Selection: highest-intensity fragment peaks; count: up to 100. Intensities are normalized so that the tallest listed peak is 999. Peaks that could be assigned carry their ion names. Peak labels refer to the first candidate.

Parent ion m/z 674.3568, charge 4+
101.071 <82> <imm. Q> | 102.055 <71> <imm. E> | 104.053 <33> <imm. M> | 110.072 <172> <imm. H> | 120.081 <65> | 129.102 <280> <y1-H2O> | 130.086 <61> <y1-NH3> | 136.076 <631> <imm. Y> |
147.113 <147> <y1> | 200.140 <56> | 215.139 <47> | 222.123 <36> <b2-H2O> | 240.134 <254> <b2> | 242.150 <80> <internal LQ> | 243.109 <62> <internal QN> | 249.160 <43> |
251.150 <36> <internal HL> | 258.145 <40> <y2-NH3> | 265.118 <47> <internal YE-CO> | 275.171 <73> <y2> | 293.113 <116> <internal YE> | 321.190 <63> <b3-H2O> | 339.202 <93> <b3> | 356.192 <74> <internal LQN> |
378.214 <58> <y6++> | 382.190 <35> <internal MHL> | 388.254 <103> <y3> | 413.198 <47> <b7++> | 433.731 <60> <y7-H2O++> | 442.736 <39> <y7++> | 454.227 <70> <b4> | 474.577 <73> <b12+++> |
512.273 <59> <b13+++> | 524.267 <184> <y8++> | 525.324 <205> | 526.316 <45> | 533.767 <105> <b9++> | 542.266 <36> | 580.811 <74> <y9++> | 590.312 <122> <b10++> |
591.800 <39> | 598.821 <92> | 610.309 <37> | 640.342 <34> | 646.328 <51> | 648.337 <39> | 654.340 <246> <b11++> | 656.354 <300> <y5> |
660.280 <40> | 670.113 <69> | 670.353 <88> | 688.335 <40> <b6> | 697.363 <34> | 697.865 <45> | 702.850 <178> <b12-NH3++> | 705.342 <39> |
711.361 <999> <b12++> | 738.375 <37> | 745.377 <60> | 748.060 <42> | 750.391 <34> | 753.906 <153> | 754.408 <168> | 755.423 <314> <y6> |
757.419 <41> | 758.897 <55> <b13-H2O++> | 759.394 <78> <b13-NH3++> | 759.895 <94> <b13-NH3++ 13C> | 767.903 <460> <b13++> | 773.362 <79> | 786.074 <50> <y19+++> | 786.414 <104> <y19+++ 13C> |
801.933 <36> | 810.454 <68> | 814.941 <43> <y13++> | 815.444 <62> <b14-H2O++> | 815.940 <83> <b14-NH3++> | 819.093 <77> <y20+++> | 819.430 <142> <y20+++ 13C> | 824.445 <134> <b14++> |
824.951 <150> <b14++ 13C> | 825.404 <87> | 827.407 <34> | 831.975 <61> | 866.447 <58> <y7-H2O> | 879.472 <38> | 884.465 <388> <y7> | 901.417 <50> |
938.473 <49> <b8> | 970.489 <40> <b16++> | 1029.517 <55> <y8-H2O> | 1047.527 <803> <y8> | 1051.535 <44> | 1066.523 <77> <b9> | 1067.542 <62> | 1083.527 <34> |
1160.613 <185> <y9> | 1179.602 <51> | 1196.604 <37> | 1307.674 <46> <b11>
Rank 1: [Gln->pyro-Glu]-QKVDAYHLQLQNLLYEVMHLQK
Est. probability: 0.99
Chemical formula: C123H192N32O34S | Calculated monoisotopic mass: 2693.3999 Da | Precursor mass error: -0.7 ppm | Backbone bonds with an ion: 18 of 21 | Protein match: THO complex subunit 5 (THOC5, Q13769) | Position in protein: 121-142 | Taxon: Homo sapiens | Precursor neutral mass: 2693.398 Da | Residues whose order the peaks leave open: Q1-K2, A5-Y6, M18-H19

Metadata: The material is from Homo sapiens. Protein digestion was performed with trypsin. The fragments were produced by HCD.